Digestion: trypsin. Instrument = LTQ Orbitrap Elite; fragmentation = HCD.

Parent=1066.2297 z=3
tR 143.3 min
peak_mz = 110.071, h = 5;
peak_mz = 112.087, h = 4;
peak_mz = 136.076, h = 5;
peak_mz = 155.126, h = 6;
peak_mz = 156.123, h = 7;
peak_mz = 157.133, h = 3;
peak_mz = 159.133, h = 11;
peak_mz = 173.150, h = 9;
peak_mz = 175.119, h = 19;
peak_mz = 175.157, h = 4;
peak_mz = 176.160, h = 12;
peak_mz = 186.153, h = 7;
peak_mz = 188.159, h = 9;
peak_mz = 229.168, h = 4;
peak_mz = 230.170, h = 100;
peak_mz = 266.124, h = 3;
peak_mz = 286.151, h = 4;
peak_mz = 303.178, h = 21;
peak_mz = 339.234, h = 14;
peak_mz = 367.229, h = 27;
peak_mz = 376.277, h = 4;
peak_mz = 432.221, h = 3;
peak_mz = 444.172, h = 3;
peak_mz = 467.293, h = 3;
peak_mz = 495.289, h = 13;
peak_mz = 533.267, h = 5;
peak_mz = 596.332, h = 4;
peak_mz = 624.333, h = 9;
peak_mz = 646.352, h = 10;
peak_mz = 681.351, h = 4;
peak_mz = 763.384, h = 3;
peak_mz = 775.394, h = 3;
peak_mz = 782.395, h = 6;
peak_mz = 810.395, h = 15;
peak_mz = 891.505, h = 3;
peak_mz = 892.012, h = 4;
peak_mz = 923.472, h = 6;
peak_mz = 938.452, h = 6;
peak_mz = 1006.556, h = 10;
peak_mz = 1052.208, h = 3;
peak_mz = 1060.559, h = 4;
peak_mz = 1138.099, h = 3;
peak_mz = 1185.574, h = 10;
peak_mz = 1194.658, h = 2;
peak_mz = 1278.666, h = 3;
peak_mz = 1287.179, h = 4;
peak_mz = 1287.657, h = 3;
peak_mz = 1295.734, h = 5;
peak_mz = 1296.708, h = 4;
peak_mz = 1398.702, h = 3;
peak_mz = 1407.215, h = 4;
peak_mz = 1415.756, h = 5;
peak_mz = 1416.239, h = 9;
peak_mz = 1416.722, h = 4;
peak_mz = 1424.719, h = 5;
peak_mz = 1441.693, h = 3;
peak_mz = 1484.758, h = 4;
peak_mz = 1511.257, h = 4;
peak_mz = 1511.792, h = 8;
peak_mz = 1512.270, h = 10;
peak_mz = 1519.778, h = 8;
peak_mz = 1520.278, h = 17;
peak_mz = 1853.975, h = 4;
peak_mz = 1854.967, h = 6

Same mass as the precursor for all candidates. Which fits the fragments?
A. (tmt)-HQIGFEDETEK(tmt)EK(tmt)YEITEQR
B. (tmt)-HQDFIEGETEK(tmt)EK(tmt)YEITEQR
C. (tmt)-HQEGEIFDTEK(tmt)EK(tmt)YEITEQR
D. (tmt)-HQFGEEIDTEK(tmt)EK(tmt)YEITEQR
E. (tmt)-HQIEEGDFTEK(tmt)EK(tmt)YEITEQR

C; (tmt)-HQEGEIFDTEK(tmt)EK(tmt)YEITEQR. Matched b and y ions per candidate: 15 for A, 15 for B, 18 for C, 15 for D and 16 for E.

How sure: very strong
Labelled peaks:
175.119,y1
303.178,y2
432.221,y3
533.267,y4
646.352,y5
775.394,y6
938.452,y7
891.505,y10++
1006.556,y12++
1287.179,y17++
367.229,b1
495.289,b2
624.333,b3
681.351,b4
810.395,b5
923.472,b6
1185.574,b8
1511.792,b19++
286.151,y2-NH3
1407.215,y19-NH3++
339.234,a1
467.293,a2
596.332,a3
782.395,a5
1060.559,prec-NH3+++
444.172,internal-QEGE
110.071,imm(H)
112.087,imm(R-NH3)
136.076,imm(Y)
230.170,whole tag
892.012,y10++ isotope